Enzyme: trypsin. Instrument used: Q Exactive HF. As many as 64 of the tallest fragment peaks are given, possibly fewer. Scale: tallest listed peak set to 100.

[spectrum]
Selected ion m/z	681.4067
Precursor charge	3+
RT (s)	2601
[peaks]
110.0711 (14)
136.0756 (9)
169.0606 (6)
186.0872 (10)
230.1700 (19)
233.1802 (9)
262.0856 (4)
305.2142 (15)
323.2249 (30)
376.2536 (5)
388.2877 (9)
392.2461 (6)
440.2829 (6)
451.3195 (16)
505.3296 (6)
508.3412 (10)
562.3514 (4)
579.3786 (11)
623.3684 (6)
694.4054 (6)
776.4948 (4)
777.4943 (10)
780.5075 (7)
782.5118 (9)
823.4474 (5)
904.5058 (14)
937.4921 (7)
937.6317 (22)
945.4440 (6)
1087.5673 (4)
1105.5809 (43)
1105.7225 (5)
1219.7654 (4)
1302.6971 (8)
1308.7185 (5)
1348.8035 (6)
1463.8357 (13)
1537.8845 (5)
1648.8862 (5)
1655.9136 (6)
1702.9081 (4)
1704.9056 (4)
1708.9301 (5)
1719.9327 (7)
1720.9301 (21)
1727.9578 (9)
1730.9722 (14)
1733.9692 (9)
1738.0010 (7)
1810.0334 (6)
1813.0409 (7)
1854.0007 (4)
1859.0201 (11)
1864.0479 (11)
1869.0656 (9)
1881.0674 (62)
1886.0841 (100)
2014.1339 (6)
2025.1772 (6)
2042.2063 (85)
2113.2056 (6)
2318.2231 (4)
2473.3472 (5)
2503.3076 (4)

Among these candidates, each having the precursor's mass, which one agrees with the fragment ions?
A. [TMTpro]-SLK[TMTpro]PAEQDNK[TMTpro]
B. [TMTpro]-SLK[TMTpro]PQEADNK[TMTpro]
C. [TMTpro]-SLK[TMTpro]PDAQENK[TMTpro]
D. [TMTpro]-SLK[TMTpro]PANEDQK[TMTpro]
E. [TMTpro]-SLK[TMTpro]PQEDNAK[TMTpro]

D, peptide [TMTpro]-SLK[TMTpro]PANEDQK[TMTpro]. Matched fragment ions of the b and y series: 8 for A, 6 for B, 8 for C, 14 for D and 6 for E.

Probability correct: 0.99
Fragment assignments:
2042.2063	p
1105.5809	y7
937.6317	b3
451.3195	y1
305.2142	cleaved tag
1463.8357	b8
579.3786	y2
937.4921	y5
392.2461	b1
505.3296	b2
1348.8035	b7
694.4054	y3
1537.8845	y8
823.4474	y4
1105.7225	b5
1219.7654	b6
562.3514	y2-NH3
1087.5673	y7-H2O